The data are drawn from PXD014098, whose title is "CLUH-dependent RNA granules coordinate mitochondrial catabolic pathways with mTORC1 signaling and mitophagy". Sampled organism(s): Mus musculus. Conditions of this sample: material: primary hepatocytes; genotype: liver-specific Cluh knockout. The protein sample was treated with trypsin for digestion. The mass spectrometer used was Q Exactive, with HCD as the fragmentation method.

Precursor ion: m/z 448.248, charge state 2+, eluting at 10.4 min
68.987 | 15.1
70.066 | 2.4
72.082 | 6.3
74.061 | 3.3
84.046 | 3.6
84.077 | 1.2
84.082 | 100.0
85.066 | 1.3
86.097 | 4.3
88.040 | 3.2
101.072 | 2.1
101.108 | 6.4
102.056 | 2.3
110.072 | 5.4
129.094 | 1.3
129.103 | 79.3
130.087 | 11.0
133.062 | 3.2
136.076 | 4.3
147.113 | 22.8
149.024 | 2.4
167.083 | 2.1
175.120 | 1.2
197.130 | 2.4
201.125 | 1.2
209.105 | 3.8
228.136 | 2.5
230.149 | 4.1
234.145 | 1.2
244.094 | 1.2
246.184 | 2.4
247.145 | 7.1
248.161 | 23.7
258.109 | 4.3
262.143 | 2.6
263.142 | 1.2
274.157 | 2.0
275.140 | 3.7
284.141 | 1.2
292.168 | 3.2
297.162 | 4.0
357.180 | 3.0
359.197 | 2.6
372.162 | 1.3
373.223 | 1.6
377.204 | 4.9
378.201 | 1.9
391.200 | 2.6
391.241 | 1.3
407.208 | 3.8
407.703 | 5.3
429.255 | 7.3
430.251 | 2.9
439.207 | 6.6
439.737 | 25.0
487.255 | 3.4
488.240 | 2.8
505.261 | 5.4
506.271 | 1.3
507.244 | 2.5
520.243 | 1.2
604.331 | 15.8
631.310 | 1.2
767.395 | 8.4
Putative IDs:
1. KYVQETK (very high)
Matched intensity: 76%
Bonds covered: 6 of 6
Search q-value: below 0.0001
From protein: Transport and Golgi organization protein 1 homolog (Mia3, Q8BI84)
Fragment assignments: 84.082 immonium K-17 | 129.103 y1-18 | 439.737 prec-17^2 | 248.161 y2 | 147.113 y1 | 604.331 y5 | 130.087 y1-17 | 767.395 y6 | 101.108 a1 | 72.082 immonium V | 505.261 y4 | 377.204 y3 | 136.076 immonium Y | 230.149 y2-18 | 275.140 b2-17 | 84.046 immonium E-18 | 487.255 y4-18 | 74.061 immonium T | 292.168 b2 | 357.180 internal-VQE | 488.240 y4-17 | 359.197 y3-18 | 391.200 internal-YVQ | 102.056 immonium E | 101.072 immonium Q | 274.157 b2-18 | 373.223 b3-18 | 520.243 internal-YVQE | 631.310 b5-17